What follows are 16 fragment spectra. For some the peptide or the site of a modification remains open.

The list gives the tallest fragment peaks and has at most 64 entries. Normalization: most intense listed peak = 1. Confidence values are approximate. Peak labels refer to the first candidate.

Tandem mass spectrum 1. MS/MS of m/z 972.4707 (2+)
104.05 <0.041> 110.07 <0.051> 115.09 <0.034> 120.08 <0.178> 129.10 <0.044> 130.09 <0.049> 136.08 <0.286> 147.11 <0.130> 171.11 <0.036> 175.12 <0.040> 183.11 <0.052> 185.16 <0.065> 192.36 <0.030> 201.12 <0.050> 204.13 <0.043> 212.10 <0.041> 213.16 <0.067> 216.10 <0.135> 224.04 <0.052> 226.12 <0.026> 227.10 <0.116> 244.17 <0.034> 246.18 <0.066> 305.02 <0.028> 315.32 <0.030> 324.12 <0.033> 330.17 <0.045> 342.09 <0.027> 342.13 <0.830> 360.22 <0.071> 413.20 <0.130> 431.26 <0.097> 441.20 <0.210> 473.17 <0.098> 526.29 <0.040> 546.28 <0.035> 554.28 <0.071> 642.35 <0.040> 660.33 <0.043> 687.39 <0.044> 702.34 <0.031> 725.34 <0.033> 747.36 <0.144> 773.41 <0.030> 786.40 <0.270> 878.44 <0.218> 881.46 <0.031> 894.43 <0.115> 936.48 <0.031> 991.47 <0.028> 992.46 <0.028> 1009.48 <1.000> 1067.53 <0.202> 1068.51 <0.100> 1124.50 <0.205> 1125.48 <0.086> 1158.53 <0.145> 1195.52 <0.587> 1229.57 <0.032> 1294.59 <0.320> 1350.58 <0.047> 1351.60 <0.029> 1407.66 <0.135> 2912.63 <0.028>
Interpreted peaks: none made
Suggested sequence: unknown

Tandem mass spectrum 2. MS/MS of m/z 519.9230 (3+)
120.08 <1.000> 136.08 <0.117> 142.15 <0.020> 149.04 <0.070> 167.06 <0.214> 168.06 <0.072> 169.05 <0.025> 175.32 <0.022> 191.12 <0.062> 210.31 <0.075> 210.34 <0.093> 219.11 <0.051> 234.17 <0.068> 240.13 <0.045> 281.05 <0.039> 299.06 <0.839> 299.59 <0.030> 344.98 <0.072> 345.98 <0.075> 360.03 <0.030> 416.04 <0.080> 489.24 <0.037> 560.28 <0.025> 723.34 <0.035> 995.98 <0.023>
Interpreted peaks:
ion	m/z
y(4)	489.24
y(5)	560.28
y(6)	723.34
imm. F	120.08
imm. Y	136.08
Suggested sequence: SSLAFDTIYAEGQR
Assignment confidence: low
Not ruled out: none found

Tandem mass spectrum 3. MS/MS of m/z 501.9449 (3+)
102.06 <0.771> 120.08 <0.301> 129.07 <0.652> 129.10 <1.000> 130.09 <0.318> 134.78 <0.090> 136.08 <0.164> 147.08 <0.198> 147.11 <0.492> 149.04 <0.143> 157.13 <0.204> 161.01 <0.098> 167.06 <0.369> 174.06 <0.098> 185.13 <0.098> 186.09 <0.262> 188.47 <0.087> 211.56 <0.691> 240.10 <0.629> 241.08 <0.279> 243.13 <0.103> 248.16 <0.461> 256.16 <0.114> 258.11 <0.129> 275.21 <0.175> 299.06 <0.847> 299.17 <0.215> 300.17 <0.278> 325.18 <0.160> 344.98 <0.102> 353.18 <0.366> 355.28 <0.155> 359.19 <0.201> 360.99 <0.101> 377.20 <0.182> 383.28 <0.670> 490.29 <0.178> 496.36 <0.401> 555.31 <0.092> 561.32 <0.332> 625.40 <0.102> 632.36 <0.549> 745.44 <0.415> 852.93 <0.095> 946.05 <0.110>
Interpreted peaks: none made
Suggested sequence: no confident match

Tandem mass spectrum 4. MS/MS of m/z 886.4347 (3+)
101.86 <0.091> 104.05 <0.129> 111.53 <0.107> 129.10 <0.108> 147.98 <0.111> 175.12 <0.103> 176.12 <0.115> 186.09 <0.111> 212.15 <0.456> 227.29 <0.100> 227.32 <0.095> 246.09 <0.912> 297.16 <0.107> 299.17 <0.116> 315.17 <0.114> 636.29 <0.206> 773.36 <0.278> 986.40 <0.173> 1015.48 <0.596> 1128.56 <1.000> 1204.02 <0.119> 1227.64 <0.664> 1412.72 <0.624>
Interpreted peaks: none made
Suggested sequence: unknown

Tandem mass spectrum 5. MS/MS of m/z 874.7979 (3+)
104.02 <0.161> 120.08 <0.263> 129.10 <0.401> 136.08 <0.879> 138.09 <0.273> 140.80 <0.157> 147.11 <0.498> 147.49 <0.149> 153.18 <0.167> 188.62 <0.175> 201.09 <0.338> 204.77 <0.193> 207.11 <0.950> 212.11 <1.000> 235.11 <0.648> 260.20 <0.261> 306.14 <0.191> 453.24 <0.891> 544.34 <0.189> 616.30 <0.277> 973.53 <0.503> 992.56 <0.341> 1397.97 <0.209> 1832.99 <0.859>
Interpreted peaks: none made
Suggested sequence: no confident match

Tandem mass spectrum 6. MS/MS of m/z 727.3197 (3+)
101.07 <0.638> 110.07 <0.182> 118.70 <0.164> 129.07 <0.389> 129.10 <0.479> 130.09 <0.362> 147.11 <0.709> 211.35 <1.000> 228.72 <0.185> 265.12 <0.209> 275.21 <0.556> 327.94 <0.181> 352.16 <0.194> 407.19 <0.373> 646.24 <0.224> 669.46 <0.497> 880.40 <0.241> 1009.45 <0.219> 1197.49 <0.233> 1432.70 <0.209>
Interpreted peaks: none made
Suggested sequence: unassigned

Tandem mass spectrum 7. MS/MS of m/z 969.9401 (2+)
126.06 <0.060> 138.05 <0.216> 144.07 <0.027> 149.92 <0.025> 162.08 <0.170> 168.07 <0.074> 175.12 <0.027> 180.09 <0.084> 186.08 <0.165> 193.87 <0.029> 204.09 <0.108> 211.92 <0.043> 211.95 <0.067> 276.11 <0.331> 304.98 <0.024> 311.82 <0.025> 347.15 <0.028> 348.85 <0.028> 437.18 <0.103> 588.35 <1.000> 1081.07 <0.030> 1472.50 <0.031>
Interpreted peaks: none made
Suggested sequence: no reliable match

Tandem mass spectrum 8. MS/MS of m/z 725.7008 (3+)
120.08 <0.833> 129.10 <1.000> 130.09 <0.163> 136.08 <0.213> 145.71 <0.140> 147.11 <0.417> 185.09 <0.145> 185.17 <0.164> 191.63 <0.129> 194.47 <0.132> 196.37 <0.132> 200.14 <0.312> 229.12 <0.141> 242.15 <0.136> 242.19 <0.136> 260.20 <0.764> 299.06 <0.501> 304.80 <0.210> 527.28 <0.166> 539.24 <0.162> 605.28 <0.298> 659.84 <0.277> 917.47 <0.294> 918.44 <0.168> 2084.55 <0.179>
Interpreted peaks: none made
Suggested sequence: not identified

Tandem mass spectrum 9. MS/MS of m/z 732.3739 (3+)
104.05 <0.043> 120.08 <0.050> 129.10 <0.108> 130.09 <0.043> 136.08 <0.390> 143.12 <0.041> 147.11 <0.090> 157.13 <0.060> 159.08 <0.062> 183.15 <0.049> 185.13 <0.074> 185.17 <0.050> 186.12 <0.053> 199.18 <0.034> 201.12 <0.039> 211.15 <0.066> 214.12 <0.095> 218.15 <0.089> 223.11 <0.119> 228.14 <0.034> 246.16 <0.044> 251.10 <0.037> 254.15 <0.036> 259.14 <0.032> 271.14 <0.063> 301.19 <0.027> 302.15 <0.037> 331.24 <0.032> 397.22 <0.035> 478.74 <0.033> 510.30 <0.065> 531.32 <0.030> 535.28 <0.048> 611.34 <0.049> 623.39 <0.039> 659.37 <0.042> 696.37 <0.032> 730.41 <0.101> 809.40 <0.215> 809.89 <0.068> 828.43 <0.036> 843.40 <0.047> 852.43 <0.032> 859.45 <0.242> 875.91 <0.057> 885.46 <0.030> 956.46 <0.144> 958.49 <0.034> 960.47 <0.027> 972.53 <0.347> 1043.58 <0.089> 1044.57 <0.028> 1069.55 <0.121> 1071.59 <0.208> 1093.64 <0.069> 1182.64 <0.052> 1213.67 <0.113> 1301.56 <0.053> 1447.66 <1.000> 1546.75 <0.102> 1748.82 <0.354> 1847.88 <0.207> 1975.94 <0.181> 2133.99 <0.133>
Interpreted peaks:
ion	m/z
y(1)	147.11
y(2)	218.15
y(7)	809.40
y(20)^2+	1069.55
b(2)	159.08
y(1)-H2O	129.10
y(1)-NH3	130.09
y(2)-NH3	201.12
b(8)-H2O	828.43
imm. F	120.08
imm. Y	136.08
Suggested sequence: GTKIYPGENVGRGGDDTLFAK
Assignment confidence: moderate
Not ruled out: none found

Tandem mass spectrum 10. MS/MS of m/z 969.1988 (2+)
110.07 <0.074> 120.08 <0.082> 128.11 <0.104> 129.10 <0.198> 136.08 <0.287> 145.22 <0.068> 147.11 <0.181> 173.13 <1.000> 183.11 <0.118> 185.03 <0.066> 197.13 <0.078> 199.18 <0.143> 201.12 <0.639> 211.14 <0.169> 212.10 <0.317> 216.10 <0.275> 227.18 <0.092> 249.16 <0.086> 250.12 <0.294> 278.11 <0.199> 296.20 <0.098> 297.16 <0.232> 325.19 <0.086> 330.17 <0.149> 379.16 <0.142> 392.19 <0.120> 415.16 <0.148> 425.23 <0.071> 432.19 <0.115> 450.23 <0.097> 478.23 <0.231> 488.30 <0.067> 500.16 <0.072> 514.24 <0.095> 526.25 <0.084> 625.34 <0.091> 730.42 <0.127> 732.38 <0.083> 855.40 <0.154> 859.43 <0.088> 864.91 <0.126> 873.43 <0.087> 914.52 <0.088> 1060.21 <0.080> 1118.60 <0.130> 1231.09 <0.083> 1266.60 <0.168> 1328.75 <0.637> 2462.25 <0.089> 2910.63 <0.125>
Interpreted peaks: none made
Suggested sequence: unidentified

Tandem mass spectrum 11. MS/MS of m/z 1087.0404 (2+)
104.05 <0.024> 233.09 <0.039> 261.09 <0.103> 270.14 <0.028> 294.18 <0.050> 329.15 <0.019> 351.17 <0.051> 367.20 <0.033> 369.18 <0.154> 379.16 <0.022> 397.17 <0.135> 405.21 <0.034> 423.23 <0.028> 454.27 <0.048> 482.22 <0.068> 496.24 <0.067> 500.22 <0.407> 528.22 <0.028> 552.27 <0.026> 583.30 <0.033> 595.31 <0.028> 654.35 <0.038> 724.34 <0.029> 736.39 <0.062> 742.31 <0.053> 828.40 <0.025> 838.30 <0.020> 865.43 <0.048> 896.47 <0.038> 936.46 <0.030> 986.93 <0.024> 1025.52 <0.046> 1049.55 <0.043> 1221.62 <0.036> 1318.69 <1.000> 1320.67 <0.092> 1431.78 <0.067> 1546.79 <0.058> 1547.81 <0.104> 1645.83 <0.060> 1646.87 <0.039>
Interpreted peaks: none made
Suggested sequence: not identified

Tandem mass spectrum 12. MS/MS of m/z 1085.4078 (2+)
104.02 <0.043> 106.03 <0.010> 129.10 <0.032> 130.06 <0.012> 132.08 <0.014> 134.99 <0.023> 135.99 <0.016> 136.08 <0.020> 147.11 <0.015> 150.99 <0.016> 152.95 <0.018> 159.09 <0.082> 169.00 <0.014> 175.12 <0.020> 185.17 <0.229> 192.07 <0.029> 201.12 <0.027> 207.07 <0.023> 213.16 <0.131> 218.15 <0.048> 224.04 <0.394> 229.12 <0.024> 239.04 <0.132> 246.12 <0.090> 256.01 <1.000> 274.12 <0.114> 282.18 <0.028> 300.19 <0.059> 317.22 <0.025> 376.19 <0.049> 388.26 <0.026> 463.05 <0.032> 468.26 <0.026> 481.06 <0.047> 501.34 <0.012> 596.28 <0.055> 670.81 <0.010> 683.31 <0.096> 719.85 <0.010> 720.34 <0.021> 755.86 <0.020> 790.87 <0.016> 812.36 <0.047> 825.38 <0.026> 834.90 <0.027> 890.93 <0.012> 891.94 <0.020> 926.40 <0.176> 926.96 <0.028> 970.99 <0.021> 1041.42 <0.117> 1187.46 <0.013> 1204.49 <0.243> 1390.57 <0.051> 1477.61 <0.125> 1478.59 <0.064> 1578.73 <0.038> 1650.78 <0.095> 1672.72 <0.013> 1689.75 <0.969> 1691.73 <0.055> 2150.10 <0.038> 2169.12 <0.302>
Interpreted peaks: none made
Suggested sequence: not identified

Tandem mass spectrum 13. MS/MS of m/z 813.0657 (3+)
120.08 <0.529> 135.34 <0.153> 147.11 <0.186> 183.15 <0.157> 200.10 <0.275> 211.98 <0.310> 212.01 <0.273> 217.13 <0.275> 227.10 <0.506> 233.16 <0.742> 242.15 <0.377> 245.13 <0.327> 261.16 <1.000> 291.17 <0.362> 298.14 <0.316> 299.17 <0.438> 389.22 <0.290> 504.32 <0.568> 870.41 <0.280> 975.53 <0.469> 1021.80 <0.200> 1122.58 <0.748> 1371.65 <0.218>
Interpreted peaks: none made
Suggested sequence: no reliable match

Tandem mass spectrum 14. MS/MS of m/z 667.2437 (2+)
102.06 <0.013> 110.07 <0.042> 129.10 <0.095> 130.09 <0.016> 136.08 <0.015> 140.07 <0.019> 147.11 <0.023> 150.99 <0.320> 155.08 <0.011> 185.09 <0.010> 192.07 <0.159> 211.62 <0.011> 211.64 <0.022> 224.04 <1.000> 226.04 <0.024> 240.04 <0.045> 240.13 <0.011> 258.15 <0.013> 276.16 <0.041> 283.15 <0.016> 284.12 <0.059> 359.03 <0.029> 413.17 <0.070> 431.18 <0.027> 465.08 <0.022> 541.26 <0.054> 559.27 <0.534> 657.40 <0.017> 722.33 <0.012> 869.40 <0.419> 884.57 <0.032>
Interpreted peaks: none made
Suggested sequence: no reliable match

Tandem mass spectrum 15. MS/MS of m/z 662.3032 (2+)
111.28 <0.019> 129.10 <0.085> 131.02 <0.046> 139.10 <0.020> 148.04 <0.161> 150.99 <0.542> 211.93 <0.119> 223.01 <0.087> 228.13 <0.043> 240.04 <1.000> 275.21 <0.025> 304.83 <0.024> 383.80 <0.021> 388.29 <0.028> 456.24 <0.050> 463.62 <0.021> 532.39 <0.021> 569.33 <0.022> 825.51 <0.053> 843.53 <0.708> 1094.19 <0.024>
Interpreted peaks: none made
Suggested sequence: no peptide assigned

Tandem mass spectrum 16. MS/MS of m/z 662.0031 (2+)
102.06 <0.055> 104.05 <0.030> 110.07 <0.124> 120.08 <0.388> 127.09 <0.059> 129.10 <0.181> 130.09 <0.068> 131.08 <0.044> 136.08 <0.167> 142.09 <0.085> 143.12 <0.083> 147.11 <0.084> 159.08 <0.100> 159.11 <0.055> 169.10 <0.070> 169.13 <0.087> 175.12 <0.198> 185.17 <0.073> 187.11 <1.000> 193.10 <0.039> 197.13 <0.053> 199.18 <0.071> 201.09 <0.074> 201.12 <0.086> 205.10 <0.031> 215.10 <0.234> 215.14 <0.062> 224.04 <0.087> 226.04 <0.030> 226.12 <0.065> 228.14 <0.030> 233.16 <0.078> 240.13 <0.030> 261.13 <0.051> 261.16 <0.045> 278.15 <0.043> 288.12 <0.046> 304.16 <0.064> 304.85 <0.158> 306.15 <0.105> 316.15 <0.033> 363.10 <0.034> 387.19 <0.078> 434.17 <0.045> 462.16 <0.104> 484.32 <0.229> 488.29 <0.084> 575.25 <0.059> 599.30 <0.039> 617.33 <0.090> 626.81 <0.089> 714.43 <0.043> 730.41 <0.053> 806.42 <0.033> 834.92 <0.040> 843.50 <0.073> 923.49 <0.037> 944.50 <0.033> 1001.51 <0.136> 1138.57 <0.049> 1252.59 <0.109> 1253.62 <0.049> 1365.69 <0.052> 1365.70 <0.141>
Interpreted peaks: none made
Suggested sequence: unidentified

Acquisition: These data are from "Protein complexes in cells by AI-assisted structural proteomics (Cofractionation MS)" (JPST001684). The sample under study is from Bacillus subtilis subsp. subtilis str. 168. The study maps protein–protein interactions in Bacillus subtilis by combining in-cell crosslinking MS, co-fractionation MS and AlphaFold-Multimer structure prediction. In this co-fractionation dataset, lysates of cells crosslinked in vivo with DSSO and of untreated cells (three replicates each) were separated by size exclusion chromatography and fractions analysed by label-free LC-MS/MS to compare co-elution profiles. Protein digestion was performed with trypsin. Instrument: Q Exactive.